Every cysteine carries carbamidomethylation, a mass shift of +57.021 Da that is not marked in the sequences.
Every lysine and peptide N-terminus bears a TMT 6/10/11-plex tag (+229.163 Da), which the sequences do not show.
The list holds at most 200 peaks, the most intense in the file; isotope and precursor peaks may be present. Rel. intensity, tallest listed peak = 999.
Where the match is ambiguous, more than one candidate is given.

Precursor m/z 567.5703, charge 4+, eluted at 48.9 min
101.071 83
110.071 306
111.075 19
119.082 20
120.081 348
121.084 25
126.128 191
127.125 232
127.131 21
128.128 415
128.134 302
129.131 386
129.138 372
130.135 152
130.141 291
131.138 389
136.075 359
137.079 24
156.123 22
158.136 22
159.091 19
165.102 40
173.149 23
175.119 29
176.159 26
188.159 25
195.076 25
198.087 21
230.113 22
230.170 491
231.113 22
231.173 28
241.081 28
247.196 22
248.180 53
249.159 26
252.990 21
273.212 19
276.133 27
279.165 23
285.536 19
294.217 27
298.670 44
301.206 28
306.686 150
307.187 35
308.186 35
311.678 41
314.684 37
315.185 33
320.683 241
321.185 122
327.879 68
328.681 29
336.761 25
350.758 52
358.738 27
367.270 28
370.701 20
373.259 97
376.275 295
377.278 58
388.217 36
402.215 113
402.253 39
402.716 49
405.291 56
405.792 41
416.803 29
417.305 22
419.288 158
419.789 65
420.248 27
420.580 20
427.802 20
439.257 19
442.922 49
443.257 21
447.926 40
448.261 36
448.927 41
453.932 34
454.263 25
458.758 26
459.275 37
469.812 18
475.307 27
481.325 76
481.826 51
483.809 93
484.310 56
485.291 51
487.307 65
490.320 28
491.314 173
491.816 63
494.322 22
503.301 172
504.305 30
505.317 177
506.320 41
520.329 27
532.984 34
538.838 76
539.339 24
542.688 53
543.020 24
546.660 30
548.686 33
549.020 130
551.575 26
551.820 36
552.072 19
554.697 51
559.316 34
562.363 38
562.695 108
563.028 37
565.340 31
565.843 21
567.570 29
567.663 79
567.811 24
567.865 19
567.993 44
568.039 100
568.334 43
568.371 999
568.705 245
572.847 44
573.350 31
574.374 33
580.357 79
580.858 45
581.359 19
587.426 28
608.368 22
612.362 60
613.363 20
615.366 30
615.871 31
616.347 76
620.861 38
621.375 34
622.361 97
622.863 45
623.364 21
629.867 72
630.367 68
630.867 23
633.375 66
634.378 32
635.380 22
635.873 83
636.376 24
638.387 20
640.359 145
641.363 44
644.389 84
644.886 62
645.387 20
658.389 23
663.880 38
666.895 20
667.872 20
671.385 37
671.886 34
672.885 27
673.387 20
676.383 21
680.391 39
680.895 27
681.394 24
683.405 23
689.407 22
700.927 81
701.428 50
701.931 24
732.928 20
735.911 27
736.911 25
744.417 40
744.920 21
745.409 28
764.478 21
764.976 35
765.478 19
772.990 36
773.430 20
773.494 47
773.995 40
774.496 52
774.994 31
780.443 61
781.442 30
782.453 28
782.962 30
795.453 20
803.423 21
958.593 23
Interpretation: ATTHYLQM[Oxidation]DEVKK
Confidence: 0.99
Next best: -
Mods: oxidation on M8
Mass error: -3.5 ppm
Matched intensity: 47%
From protein: Interferon-induced very large GTPase 1 (Gvin1, Q80SU7)
Observed mass: 2266.252 Da
Residues the ladder does not order: Q7-M8
Peak identities:
101.07	immonium Q
110.07	immonium H
111.08	immonium H iso1
126.13	reporter ion
127.13	reporter ion
127.13	reporter ion
128.13	reporter ion
128.13	reporter ion
129.13	reporter ion
129.14	reporter ion
130.14	reporter ion
130.14	reporter ion
131.14	reporter ion
136.08	immonium Y
137.08	immonium Y iso1
230.17	intact tag
231.17	intact tag iso1
273.21	a1
301.21	b1
311.68	b4-18^2
320.68	b4^2
321.19	b4^2 iso1
367.27	y2^2
376.28	y1
377.28	y1 iso1
402.22	b5^2
402.25	b2
402.72	b5^2 iso1
416.80	y3^2
417.31	y3^2 iso1
458.76	b6^2
475.31	a3
481.33	y4^2
481.83	y4^2 iso1
485.29	b3-18
503.30	b3
504.31	b3 iso1
538.84	y5^2
539.34	y5^2 iso1
551.58	precursor-64^4
567.57	precursor^4
612.36	a4
613.36	a4 iso1
640.36	b4
641.36	b4 iso1
644.39	y7-64^2
644.89	y7-64^2 iso1
645.39	y7-64^2 iso2
667.87	y7-17^2
676.38	y7^2
700.93	y8-64^2
701.43	y8-64^2 iso1
701.93	y8-64^2 iso2
732.93	y8^2
803.42	b5

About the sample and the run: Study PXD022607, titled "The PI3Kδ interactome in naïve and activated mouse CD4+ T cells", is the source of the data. The sample is from Mus musculus. Conditions of this sample: material: CD4+ T cell blasts; extract: streptavidin affinity purification; mixed: p110δ-AviTag vs control pull-down, unstimulated vs TCR-stimulated. The protein sample was treated with trypsin for digestion. Mass spectrometer: Q Exactive Plus. Fragmentation method: HCD.